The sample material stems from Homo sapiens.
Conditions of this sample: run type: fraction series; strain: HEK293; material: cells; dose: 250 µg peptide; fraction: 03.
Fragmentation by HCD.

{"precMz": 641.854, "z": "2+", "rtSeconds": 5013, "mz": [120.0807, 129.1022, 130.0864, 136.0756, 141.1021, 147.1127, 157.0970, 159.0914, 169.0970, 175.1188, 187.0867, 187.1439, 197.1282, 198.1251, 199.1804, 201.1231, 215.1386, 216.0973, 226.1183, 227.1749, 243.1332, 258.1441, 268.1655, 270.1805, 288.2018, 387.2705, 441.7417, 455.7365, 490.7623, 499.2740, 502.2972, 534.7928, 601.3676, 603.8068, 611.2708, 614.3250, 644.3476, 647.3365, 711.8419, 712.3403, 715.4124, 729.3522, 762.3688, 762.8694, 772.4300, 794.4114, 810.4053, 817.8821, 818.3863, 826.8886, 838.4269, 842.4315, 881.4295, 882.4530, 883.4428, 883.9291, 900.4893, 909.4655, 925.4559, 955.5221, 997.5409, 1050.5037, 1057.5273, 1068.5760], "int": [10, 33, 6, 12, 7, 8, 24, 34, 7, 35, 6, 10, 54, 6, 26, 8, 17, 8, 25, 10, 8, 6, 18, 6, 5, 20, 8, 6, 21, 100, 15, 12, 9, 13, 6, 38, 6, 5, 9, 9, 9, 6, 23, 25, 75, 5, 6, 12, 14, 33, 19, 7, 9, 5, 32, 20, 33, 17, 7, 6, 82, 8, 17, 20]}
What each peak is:
141.1021: internal AP-CO
169.0970: internal AP
175.1188: y1
187.1439: a2
197.1282: b2-H2O
198.1251: internal PQ-CO
215.1386: b2
226.1183: internal PQ
268.1655: b3-H2O
387.2705: y3
441.7417: y8-H2O²⁺
490.7623: y9-NH3²⁺
499.2740: y9²⁺
502.2972: y4
534.7928: y10²⁺
601.3676: y5
715.4124: y6
772.4300: y7
900.4893: y8
997.5409: y9
1068.5760: y10
Matches:
1) LTAPQGNVDLVR (prob. 99%)
Modified residues: none
Formula: C55H95N17O18
Calculated mass: 1281.7041 Da
Cleavages seen: 9 of 11
From protein: Farnesyl pyrophosphate synthase (FDPS, P14324)
Precursor neutral mass: 1281.693 Da